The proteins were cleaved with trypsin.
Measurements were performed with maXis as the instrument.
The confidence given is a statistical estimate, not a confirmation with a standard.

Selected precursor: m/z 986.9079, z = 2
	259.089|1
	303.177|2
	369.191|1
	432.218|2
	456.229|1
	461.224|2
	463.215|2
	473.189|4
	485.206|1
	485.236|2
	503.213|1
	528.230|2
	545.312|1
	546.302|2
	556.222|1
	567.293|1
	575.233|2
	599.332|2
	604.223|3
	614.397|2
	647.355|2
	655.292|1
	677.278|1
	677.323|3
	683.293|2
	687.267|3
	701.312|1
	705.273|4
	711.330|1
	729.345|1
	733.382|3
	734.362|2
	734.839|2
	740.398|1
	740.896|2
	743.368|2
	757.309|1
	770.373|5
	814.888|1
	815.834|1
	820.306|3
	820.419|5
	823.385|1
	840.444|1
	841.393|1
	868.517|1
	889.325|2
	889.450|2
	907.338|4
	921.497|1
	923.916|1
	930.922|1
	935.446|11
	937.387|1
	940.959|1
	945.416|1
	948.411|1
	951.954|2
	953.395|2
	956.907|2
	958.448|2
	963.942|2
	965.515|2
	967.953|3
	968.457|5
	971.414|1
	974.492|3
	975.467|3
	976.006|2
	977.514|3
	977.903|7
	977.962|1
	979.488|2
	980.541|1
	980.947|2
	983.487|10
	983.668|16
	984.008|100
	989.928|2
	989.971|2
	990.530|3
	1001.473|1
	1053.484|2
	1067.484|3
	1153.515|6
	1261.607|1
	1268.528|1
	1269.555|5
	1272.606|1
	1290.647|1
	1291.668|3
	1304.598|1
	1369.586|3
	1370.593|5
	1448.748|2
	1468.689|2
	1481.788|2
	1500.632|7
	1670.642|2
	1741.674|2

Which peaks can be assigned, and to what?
{"303.177": "y3 +AGR", "432.218": "y4 +E", "545.312": "y5 +L", "733.382": "y7 +ST", "820.419": "y8 +S", "935.446": "y9 +D", "1153.515": "y11 +SM", "1268.528": "y12 +D", "1369.586": "y13 +T", "1500.632": "y14 +M", "937.387": "y17(2+) +DEE", "473.189": "b4", "604.223": "b5 +M", "705.273": "b6 +T", "820.306": "b7 +D", "907.338": "b8 +S", "1670.642": "b15", "1741.674": "b16 +A", "687.267": "b6-18", "889.325": "b8-18", "677.278": "a6", "977.903": "parent-18(2+)", "1370.593": "y13+i"}

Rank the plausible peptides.
VDEEMTDSMDSSTLEAGR
ID confidence: 99%